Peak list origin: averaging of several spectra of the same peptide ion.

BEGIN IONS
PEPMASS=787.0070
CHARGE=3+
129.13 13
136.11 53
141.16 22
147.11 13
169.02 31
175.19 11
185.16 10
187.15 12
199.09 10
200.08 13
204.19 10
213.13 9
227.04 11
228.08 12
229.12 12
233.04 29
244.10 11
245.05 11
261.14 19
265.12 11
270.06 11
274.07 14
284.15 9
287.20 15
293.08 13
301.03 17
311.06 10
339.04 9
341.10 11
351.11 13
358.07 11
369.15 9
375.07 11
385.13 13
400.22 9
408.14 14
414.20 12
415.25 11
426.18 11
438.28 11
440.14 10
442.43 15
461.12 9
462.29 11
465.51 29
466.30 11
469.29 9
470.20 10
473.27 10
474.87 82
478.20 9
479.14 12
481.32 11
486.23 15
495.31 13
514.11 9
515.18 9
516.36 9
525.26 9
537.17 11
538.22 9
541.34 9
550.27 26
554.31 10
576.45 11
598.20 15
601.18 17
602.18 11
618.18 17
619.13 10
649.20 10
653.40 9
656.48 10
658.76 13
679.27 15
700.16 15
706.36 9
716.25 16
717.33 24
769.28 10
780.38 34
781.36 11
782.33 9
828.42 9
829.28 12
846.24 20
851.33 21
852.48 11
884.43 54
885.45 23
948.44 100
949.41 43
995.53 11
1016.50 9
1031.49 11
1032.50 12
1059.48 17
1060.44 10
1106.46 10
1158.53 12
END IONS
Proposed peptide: M[Oxidation]LNDGAVEYEDGTPATEAQM[Oxidation]GK
Estimated confidence: almost certain
PTMs: oxidation on M1 and oxidation on M20
Elemental formula: C96H151N25O40S2
Monoisotopic mass: 2357.9992 Da
Bonds covered: 12 of 21
Fragment ions: 948.44 is y9+ | 474.87 is y9++ | 136.11 is imm. Y | 949.41 is y9+ isotope | 780.38 is y7+ | 550.27 is y5+ | 717.33 is b7+ | 851.33 is y8+ | 261.14 is b2+ | 601.18 is b6-NH3+ | 679.27 is y6+ | 129.13 is y1-H2O+ | 147.11 is y1+ | 351.11 is y3+ | 1032.50 is y10-NH3+ | 479.14 is y4+ | 187.15 is y2-NH3+ | 1031.49 is y10-H2O+ | 781.36 is y7+ isotope | 852.48 is y8+ isotope | 375.07 is b3+ | 204.19 is y2+ | 1106.46 is y11+ or y21++ | 706.36 is b13++

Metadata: The material is from Zea mays. Fragmented by HCD. Fragment tolerance: 0.5 m/z.